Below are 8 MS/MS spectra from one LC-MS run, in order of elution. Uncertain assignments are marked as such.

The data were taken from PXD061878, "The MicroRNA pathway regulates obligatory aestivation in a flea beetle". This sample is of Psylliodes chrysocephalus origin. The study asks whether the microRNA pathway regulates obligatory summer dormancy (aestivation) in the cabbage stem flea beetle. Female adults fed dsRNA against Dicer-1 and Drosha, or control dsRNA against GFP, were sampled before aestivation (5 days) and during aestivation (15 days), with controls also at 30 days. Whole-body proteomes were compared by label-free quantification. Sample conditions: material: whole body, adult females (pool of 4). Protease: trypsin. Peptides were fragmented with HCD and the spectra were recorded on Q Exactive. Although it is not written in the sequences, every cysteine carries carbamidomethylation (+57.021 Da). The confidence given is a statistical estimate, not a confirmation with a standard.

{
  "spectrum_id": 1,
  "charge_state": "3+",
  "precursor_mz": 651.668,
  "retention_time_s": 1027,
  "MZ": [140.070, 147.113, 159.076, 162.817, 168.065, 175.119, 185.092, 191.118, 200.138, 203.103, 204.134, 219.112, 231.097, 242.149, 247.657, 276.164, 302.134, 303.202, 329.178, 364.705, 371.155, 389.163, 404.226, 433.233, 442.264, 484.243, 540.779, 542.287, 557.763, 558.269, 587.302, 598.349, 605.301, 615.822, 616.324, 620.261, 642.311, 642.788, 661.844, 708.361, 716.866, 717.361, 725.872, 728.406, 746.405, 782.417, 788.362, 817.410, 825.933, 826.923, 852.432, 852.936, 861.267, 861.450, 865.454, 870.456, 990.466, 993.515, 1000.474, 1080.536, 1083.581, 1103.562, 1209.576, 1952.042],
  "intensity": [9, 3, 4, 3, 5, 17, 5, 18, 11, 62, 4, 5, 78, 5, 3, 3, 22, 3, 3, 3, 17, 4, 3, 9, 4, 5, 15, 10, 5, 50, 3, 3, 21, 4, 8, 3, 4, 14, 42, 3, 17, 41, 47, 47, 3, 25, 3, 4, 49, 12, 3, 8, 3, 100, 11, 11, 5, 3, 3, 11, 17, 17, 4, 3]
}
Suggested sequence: unassigned

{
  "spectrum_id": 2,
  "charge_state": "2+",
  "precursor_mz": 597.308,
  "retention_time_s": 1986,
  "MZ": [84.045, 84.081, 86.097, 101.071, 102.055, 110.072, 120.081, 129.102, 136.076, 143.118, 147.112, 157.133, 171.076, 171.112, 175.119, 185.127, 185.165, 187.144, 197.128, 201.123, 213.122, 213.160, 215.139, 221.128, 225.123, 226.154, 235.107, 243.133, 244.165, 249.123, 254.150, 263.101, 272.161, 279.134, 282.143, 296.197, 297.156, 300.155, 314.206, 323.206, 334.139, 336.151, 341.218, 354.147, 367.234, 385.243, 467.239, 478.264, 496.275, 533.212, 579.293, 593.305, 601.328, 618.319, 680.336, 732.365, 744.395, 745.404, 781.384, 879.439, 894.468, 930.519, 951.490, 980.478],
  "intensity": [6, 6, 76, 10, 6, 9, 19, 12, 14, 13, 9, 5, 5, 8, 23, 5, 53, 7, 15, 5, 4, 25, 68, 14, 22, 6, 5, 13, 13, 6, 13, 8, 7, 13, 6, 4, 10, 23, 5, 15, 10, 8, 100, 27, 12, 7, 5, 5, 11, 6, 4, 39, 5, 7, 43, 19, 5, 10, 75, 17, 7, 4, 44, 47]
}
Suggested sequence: ELGLTSPTGYR
Assignment confidence: fairly confident, 85%
Peak annotations: 84.045: imm. E-18; 86.097: imm. L/I; 102.055: a_1; 136.076: imm. Y; 143.118: int. LG-28; 171.112: int. LG; 175.119: y_1; 215.139: a_2; 225.123: b_2-18; 243.133: b_2; 272.161: a_3; 282.143: b_3-18; 297.156: y_5^2; 300.155: b_3; 385.243: int. LGLT; 467.239: y_9-18^2; 496.275: b_5-18; 593.305: y_5; 680.336: y_6; 781.384: y_7; 894.468: y_8; 951.490: y_9

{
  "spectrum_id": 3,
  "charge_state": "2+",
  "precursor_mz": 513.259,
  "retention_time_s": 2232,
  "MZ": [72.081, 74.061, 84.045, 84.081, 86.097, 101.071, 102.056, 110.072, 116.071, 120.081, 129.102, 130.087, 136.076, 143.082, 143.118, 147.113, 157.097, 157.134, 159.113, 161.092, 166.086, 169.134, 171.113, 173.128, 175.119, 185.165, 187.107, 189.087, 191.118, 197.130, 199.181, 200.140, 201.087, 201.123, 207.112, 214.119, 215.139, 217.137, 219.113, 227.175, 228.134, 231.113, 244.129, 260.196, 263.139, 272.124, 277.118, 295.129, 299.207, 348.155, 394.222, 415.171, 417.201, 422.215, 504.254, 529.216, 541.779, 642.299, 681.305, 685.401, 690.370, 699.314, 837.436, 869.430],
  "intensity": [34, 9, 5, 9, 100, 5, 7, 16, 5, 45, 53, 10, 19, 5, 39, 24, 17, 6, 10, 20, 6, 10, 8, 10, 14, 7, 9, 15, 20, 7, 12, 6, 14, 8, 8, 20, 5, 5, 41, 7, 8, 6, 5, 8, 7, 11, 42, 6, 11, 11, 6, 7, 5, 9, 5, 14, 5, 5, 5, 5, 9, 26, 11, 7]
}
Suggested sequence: TSFDDSILK
Assignment confidence: tentative, 60%
Peak annotations: 74.061: a_1; 84.081: imm. K-17; 86.097: imm. L/I; 120.081: imm. F; 129.102: y_1-18; 130.087: y_1-17; 147.113: y_1; 161.092: a_2; 189.087: b_2; 260.196: y_2; 504.254: prec-18^2; 690.370: y_6; 837.436: y_7

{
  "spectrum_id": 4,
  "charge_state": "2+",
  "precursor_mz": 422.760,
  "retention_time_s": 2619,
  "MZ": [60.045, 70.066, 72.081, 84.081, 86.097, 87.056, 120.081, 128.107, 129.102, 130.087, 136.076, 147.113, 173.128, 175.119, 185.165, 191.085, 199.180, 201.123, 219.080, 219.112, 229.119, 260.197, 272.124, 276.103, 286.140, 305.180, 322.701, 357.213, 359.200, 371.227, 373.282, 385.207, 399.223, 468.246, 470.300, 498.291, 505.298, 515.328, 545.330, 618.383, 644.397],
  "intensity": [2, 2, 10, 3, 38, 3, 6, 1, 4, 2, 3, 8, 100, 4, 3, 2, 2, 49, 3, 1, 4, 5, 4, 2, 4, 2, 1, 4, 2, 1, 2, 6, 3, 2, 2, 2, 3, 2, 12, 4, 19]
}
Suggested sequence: VISGDILK
Assignment confidence: leaning, 70%
Other contenders: DLIKDLK [doubtful, 15%]
Peak annotations, assuming the first: 60.045: imm. S; 72.081: imm. V; 84.081: imm. K-17; 86.097: imm. L/I; 129.102: y_1-18; 130.087: y_1-17; 147.113: y_1; 185.165: a_2; 260.197: y_2; 286.140: int. GDI; 357.213: b_4; 373.282: y_3; 399.223: int. GDIL; 470.300: y_4-18; 545.330: y_5

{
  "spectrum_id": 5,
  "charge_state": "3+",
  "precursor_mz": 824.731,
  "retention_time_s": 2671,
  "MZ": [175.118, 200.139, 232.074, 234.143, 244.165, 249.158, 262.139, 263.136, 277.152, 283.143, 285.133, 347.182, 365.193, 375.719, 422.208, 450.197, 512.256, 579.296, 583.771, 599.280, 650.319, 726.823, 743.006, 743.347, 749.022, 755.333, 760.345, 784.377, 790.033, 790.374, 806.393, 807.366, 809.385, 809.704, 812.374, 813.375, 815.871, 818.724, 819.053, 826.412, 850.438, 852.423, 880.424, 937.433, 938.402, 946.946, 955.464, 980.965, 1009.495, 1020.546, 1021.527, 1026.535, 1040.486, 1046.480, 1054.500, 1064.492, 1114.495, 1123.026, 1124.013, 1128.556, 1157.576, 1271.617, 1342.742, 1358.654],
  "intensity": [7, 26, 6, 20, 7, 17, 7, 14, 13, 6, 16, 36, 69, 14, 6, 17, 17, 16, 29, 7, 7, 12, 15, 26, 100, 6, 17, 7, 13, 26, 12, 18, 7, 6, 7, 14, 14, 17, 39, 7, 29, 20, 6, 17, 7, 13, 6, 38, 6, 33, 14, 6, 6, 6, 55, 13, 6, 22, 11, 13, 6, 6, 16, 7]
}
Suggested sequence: unidentified

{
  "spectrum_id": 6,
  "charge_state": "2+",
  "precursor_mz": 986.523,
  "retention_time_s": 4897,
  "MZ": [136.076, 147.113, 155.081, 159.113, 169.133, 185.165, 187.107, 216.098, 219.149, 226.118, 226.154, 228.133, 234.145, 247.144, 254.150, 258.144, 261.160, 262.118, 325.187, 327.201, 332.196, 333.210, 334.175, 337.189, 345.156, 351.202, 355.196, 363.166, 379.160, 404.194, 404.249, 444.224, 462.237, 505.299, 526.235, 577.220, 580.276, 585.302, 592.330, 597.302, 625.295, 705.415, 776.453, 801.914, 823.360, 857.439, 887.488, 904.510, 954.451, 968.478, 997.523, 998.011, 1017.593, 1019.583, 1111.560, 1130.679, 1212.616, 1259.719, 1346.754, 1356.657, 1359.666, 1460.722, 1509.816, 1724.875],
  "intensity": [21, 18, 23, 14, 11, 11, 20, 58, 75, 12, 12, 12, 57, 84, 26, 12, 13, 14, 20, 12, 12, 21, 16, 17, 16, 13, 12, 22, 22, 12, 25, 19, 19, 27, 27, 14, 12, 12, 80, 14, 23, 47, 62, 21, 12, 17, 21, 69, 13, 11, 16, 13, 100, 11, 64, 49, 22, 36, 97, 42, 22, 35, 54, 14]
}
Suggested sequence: no confident match

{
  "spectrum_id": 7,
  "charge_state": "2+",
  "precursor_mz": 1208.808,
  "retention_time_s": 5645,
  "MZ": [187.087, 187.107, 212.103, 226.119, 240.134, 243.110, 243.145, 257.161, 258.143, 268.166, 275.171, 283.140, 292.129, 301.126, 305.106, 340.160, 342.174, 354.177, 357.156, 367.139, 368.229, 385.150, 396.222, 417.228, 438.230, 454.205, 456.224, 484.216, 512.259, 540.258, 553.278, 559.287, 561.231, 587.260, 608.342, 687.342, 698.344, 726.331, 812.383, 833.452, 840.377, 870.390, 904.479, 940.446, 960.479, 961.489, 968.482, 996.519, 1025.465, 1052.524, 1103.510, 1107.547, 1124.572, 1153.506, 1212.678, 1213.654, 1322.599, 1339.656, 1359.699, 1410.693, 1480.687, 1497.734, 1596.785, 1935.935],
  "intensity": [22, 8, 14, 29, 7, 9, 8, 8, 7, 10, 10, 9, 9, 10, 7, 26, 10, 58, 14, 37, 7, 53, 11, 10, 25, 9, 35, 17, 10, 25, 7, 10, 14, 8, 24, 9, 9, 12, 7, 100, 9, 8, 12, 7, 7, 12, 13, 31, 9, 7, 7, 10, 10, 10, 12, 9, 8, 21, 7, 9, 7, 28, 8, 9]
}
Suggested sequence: unknown

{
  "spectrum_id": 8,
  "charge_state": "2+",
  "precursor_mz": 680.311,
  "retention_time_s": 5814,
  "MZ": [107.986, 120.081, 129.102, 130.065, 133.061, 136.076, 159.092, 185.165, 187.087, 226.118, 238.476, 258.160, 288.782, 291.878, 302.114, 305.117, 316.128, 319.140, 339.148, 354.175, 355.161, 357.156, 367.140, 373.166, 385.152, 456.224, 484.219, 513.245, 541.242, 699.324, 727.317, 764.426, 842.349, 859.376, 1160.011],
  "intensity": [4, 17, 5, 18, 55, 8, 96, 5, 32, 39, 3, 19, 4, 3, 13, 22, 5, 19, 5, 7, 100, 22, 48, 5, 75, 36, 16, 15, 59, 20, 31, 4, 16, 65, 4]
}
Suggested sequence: not identified